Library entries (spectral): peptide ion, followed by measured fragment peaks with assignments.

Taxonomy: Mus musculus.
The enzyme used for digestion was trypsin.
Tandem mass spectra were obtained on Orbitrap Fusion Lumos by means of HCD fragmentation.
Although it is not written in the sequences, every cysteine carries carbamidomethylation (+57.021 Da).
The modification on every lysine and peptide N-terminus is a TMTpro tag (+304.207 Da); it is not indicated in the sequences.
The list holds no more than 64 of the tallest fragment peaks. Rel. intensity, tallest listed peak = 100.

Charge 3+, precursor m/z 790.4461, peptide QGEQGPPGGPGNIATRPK
[101.071,6.2] = imm Q, [102.189,5.1], [104.534,4.3], [105.856,5.3], [115.405,6.2], [115.484,4.9], [125.265,6.0], [140.196,7.1], [169.616,6.9], [174.842,8.2],
[178.258,100.0], [178.267,23.6], [189.246,8.0], [197.926,7.8], [210.025,9.5], [230.170,32.3], [279.551,10.0], [305.215,18.3] = tag ion, [374.706,10.4], [433.274,31.4] = b(1),
[490.295,14.5] = b(2), [548.376,22.6] = y(2), [581.925,10.4], [591.345,10.3] = a(3), [619.339,32.0] = b(3), [629.384,17.0] = y(9)^2, [702.255,9.7], [734.931,11.2] = y(12)^2, [747.399,21.1] = b(4), [783.456,36.5] = y(13)^2,
[783.958,47.8] = y(13)^2 iso1, [784.770,17.9] = prec-NH3^3, [804.418,58.8] = b(5), [805.518,10.4] = y(4), [812.473,21.7], [876.559,14.3] = y(5), [969.522,12.7], [989.642,11.7] = y(6), [1033.575,10.7], [1070.073,12.0],
[1096.586,13.1], [1098.592,25.4], [1105.598,54.8], [1107.101,66.6], [1257.766,19.5] = y(9), [1290.555,10.1], [1371.799,13.8] = y(11), [1447.296,10.7], [1467.793,11.1], [1468.856,26.2] = y(12),
[1565.909,18.6] = y(13), [1868.064,9.8]
Conf.: 0.99

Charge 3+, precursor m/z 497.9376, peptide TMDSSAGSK
[101.071,3.5], [104.053,15.1] = imm M, [110.071,10.4], [157.061,4.2], [159.076,3.4] = SA internal, [178.262,10.5], [184.073,3.8], [186.087,4.6], [189.069,3.5], [194.648,4.0],
[226.164,4.2] = y(1)^2, [230.170,11.7], [247.074,3.6] = MD internal, [249.098,3.9], [254.077,6.0], [255.157,5.0], [260.674,6.1] = y(2)-H2O^2, [266.125,9.4], [269.680,6.6] = y(2)^2, [281.188,5.4],
[281.678,8.3], [285.129,31.8], [289.185,13.9] = y(3)-H2O^2, [301.677,4.0], [305.214,15.4] = tag ion, [323.225,33.9], [326.669,5.7], [334.663,5.9], [361.179,3.9], [363.174,7.3],
[388.254,4.1], [388.287,7.0], [394.220,4.5], [395.690,8.6], [406.262,32.4] = b(1), [422.215,28.7], [450.317,3.7], [451.320,100.0] = y(1), [480.210,4.7], [519.293,3.3] = b(2)-H2O,
[537.303,34.2] = b(2), [538.351,26.1] = y(2), [553.258,4.0], [562.352,8.8], [569.250,33.4], [577.365,10.6] = y(3)-H2O, [579.378,8.6], [594.373,3.4], [595.374,65.8] = y(3), [619.373,9.1],
[636.401,25.9], [652.330,46.8] = b(3), [661.342,6.2], [666.411,11.2] = y(4), [711.366,4.1] = a(4), [721.351,20.3] = b(4)-H2O, [725.340,22.4], [739.363,20.3] = b(4), [767.444,4.8], [780.385,3.6],
[790.372,4.8], [798.400,5.7] = a(5), [808.384,42.0] = b(5)-H2O, [826.394,17.7] = b(5)
Conf.: 0.99

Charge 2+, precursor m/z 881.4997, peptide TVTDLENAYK
[110.071,14.2], [124.087,61.8], [175.119,6.0], [178.252,10.5], [178.262,81.4], [209.103,6.6], [210.026,8.5], [230.171,45.7], [232.177,10.2], [248.195,8.4],
[281.124,6.4], [294.671,6.4], [305.214,40.6] = tag ion, [343.932,5.9], [378.267,6.4] = a(1), [388.288,21.0], [404.926,6.5], [406.261,42.4] = b(1), [440.284,12.0], [451.320,78.3] = y(1),
[466.277,6.7], [467.273,7.3], [468.277,48.3], [479.769,38.2], [491.263,9.2], [505.332,27.0] = b(2), [508.281,100.0], [538.116,7.5], [548.283,6.9], [550.824,18.1],
[562.353,7.2], [564.823,26.8], [580.364,10.6], [606.378,7.9] = b(3), [614.385,29.0] = y(2), [621.365,10.4], [650.421,8.3], [661.372,10.0], [662.881,11.0], [663.397,18.8],
[678.411,8.7], [685.420,21.9] = y(3), [706.403,8.6], [721.405,55.6] = b(4), [799.462,17.4] = y(4), [807.457,48.4], [834.489,17.6] = b(5), [849.934,7.2], [928.505,10.0] = y(5), [963.537,15.4] = b(6),
[964.538,19.5], [1041.590,12.2] = y(6), [1077.565,11.9] = b(7), [1078.578,23.4], [1123.523,17.7], [1148.610,11.5] = b(8), [1149.612,13.5] = b(8) iso1, [1157.624,7.9], [1258.645,7.4], [1588.849,9.0],
[1603.859,8.7], [1604.871,10.8], [1605.863,30.1], [1606.881,38.3]
Conf.: 0.99

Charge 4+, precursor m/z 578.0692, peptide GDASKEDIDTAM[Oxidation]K
[101.071,5.1], [120.081,12.0], [138.055,6.0], [178.053,5.5], [178.259,13.4], [194.647,7.0], [199.071,4.5], [201.123,5.3] = DI-CO internal, [210.025,11.3], [215.139,19.5],
[219.149,10.3], [221.084,5.3], [227.066,5.5] = ED-H2O internal, [229.118,5.5] = DI internal, [230.170,11.1], [230.663,4.2], [239.095,14.0], [240.095,6.1], [244.093,4.4], [245.077,6.0] = ED internal,
[267.682,19.7] = y(2)-CH4SO^2, [285.010,9.3], [286.010,7.6], [299.062,9.3], [299.682,9.3] = y(2)^2, [300.062,9.4], [303.201,5.9], [305.214,18.0] = tag ion, [309.164,6.6], [323.225,5.4],
[348.258,4.3], [355.070,29.1], [356.070,47.5], [374.082,4.0], [388.288,17.9], [416.038,4.2], [419.996,6.5], [445.767,5.3], [451.320,73.8] = y(1), [477.263,18.2] = b(2),
[477.300,5.4], [520.326,5.1], [525.315,5.3] = b(5)-H2O^2, [533.820,4.6], [534.320,37.5] = b(5)^2, [534.359,28.1] = y(2)-CH4SO, [538.351,5.1], [548.299,15.9] = b(3), [564.404,9.8], [598.356,29.8] = y(2),
[598.843,14.7] = b(6)^2, [605.396,9.1] = y(3)-CH4SO, [655.856,15.2], [656.356,100.0] = b(7)^2, [665.451,7.7], [667.396,4.0], [669.394,6.2] = y(3), [677.379,6.5] = KED internal, [712.897,14.7] = b(8)^2, [770.411,26.2] = b(9)^2,
[780.480,10.2], [811.931,10.3] = b(10)-H2O^2, [1155.576,4.0], [1156.591,6.4]
Conf.: 0.99